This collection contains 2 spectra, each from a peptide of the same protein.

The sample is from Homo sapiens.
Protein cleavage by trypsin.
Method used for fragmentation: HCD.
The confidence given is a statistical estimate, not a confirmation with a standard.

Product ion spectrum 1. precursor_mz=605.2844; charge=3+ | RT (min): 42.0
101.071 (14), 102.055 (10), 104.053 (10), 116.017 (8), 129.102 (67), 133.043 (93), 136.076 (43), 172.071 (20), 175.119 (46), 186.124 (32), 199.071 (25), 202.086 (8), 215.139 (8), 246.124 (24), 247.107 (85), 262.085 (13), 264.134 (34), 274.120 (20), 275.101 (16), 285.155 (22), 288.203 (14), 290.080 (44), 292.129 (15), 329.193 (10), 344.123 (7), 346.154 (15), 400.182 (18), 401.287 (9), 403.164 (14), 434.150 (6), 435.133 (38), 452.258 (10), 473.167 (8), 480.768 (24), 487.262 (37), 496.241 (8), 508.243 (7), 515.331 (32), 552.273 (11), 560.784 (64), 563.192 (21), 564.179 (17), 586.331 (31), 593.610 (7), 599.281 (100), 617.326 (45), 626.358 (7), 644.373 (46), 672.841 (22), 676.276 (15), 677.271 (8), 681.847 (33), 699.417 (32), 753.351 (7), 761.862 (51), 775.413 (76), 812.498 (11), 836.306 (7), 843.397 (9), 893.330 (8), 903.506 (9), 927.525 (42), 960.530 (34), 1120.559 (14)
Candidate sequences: {"QYC(cam)ELC(cam)GKMENLLR": "secure"}
What each peak is: a1 (101.071), E immonium (102.055), M immonium (104.053), C(cam) immonium (133.043), Y immonium (136.076), y1 (175.119), internal-GK (186.124), internal-C(cam)E-28 (262.085), a2 (264.134), b2-18 (274.120), b2-17 (275.101), y2 (288.203), internal-C(cam)E (290.080), b2 (292.129), internal-C(cam)GK (346.154), y3 (401.287), internal-C(cam)EL (403.164), b3-18 (434.150), b3-17 (435.133), y7^2+ (452.258), y8^2+ (480.768), y12^3+ (508.243), y4 (515.331), y9-17^2+ (552.273), y9^2+ (560.784), b4-18 (563.192), b4-17 (564.179), p-18^3+ (599.281), y10^2+ (617.326), y5-18 (626.358), y5 (644.373), y11-18^2+ (672.841), b5-18 (676.276), y11^2+ (681.847), y12-17^2+ (753.351), y12^2+ (761.862), y6 (775.413), b6-18 (836.306), y13^2+ (843.397), b7-18 (893.330), y7 (903.506), y8 (960.530), y9 (1120.559)

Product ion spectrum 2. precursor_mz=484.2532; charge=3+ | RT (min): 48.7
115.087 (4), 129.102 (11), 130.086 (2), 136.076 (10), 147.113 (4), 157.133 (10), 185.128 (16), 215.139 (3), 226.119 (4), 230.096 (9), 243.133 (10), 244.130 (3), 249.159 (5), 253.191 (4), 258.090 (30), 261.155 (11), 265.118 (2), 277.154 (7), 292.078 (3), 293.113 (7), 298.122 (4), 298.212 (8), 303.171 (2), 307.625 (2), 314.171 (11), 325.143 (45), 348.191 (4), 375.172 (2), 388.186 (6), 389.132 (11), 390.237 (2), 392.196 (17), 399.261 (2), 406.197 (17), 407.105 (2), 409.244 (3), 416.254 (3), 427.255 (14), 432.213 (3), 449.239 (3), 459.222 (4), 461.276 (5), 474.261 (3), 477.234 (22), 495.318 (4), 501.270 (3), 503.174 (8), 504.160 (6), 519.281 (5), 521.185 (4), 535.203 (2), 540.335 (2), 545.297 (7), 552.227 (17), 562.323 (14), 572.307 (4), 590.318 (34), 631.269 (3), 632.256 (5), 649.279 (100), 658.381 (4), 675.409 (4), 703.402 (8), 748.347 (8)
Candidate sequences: {"LALEYIVPC(cam)MNK": "secure"}
What each peak is: y1-18 (129.102), y1-17 (130.086), Y immonium (136.076), y1 (147.113), a2 (157.133), b2 (185.128), internal-LE-28 (215.139), internal-PC(cam)-28 (230.096), internal-LE (243.133), y2-17 (244.130), internal-YI-28 (249.159), internal-PC(cam) (258.090), y2 (261.155), internal-EY-28 (265.118), internal-YI (277.154), internal-C(cam)M (292.078), internal-EY (293.113), b3 (298.212), internal-ALE (314.171), y5^2+ (325.143), y3-17 (375.172), internal-LEY-18 (388.186), internal-PC(cam)M (389.132), y3 (392.196), a4 (399.261), internal-LEY (406.197), b4-18 (409.244), b4 (427.255), internal-ALEY (477.234), internal-PC(cam)MN (503.174), internal-LEYI (519.281), y4-17 (535.203), y4 (552.227), a5 (562.323), b5-18 (572.307), b5 (590.318), y5-17 (632.256), y5 (649.279), a6 (675.409), b6 (703.402), y6 (748.347)

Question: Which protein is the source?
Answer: Egl nine homolog 1 (EGLN1, Q9GZT9).

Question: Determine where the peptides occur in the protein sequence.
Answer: QYCELCGKMENLLR (19-32), LALEYIVPCMNK (193-204).

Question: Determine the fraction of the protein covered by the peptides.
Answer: Covered: 26 of 426 residues = 6%.